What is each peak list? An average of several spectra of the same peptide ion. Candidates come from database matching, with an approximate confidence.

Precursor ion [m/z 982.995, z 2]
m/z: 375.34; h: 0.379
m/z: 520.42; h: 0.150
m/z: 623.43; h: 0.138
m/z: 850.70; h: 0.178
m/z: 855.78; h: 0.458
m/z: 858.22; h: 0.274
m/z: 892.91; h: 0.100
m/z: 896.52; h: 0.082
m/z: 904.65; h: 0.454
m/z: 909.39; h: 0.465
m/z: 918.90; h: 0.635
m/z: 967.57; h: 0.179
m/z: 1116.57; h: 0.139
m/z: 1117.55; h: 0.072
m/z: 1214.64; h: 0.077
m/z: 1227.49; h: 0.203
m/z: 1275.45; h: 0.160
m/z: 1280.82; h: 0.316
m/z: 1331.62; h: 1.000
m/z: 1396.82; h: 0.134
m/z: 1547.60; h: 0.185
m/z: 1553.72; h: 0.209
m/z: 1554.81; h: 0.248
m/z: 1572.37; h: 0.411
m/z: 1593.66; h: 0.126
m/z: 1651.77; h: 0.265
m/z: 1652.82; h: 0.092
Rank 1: [Dimethyl]-EK[Dimethyl]PLVQVLSDDDS[Phospho]EVK[Dimethyl]
How sure: 0.80
Other candidates: [Dimethyl]-EK[Dimethyl]PLVQVLS[Phospho]DDDSEVK[Dimethyl] (confidence 0.15)
Localization is not certain.
Assigned peaks for the first candidate:
  623.43 b5
  850.70 b7
  855.78 y15-H3PO4++
  904.65 y15++
  1116.57 y10-H3PO4
  1117.55 y10-H3PO4 M+1
  1214.64 y10
  1280.82 b11
  1554.81 y13
  1651.77 y14
  1652.82 y14 M+1

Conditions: Source organism: Arabidopsis thaliana. How were the ions fragmented? By CID. Fragment masses are of low resolution, good to about 0.5 m/z.